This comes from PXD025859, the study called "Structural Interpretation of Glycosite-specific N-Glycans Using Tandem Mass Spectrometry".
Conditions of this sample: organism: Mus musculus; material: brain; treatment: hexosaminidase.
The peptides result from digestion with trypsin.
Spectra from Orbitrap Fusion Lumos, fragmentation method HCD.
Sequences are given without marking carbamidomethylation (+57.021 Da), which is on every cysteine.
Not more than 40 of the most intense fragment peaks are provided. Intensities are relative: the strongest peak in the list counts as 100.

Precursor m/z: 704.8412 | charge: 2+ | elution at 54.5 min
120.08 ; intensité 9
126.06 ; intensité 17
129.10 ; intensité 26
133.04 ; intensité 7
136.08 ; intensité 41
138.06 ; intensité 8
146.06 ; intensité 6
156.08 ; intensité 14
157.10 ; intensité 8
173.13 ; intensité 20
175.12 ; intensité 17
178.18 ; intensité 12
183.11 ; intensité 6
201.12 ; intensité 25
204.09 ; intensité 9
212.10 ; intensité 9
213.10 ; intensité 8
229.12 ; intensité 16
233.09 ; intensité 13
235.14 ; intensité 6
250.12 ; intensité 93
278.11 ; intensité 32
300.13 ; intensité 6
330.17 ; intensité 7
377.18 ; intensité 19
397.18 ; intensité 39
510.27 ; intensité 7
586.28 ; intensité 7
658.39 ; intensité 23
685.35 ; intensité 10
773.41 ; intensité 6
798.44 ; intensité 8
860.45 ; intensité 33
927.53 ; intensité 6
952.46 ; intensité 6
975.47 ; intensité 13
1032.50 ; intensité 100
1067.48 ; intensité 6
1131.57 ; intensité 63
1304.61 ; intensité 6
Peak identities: 175.12 (y1 +R), 658.39 (y5), 773.41 (y6 +D), 860.45 (y7 +S), 975.47 (y8 +D), 1032.50 (y9 +G), 1131.57 (y10 +V), 278.11 (b2 +NY), 377.18 (b3 +V), 250.12 (a2), 129.10 (int VG-CO), 157.10 (int VG), 201.12 (int DL-CO), 229.12 (int DL), 136.08 (immonium Y)
Leading candidate: NYVGDSDLQLER
Confidence: 0.99
PTMs: none
Precursor mass error: +3.4 ppm
Bond coverage: 7 of 11
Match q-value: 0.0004
Precursor neutral mass: 1407.668 Da
Termini: one end was not made by the enzyme
Residues the ladder does not order: N1-Y2, L8-E11